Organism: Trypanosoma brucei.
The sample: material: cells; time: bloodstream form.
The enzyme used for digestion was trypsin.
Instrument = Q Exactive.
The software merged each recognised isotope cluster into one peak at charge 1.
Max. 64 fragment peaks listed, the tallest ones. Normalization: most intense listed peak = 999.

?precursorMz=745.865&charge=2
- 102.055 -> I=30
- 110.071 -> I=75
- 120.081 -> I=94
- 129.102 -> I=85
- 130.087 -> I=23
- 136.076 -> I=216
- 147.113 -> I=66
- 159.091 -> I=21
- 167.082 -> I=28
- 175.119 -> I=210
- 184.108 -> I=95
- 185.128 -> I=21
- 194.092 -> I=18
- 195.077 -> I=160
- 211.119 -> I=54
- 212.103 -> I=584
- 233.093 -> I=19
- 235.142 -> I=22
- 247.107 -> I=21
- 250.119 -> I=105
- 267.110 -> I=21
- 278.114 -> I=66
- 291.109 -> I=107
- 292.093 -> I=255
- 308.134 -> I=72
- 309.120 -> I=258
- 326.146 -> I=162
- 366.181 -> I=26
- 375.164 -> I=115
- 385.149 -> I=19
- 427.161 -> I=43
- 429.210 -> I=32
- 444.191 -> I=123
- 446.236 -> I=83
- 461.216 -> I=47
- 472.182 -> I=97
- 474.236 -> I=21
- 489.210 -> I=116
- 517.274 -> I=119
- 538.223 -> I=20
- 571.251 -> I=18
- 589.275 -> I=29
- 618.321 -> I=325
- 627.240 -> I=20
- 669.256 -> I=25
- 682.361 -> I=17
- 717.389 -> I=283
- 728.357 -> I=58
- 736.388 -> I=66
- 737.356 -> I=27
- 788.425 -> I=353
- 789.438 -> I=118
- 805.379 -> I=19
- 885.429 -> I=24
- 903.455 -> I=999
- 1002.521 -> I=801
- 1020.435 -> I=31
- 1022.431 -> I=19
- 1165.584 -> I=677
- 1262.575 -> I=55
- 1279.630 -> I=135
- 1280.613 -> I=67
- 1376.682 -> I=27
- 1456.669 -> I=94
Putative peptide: NPNYVDAVTAAAER
Confidence: firm
PTMs: none
Elemental formula: C63H99N19O23
Share of listed intensity explained: 78%
Cleavages seen: 11 of 13
From protein: Clathrin heavy chain (Tb10.70.0830, Q38B01)
Residues: 1147-1160
Protein's organism: Trypanosoma brucei
Residues whose order the peaks leave open: A11-E13
Assignments:
- immonium E, 102.055
- immonium Y, 136.076
- y1, 175.119
- a2, 184.108
- b2-18, 194.092
- b2-17, 195.077
- b2, 212.103
- internal-NY-28, 250.119
- internal-NY, 278.114
- b3-18, 308.134
- b3-17, 309.120
- b3, 326.146
- internal-PNY, 375.164
- y4-17, 429.210
- y4, 446.236
- a4, 461.216
- b4-17, 472.182
- internal-PNYV, 474.236
- b4, 489.210
- y5, 517.274
- b5-17, 571.251
- y6, 618.321
- y7, 717.389
- parent-17^2+, 737.356
- y8, 788.425
- y9, 903.455
- y10, 1002.521
- y11, 1165.584
- y12, 1279.630
- y13, 1376.682